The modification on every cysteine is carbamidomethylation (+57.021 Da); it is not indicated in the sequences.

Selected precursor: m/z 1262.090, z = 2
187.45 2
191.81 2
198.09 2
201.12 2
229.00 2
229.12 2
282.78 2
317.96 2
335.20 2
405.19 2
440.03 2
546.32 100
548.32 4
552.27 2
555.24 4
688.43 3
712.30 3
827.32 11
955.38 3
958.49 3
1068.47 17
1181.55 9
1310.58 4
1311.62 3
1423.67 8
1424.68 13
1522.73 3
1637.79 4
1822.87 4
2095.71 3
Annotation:
ion	m/z
y3	405.19
y4	552.27
y5	712.30
y6	827.32
y7	955.38
y8	1068.47
y9	1181.55
y10	1310.58
y11	1423.67
y12	1522.73
b2	229.12
b5-H2O	555.24
a2	201.12
y11 iso1	1424.68
Candidate: DINTEQGQNVLEILQDCFEEK with an M+1 precursor
Match probability: 0.50
Not ruled out: DINTEQGQN(+0.98)VLEILQDCFEEK (prob. 0.30); DINTEQGQ(+0.98)NVLEILQDCFEEK (prob. 0.05)
Taxon: Homo sapiens

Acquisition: Derived from Homo sapiens. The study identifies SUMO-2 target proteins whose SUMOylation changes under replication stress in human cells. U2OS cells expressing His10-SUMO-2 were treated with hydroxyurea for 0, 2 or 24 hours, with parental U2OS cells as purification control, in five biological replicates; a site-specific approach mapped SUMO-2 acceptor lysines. Digest: trypsin. Fragmentation | HCD.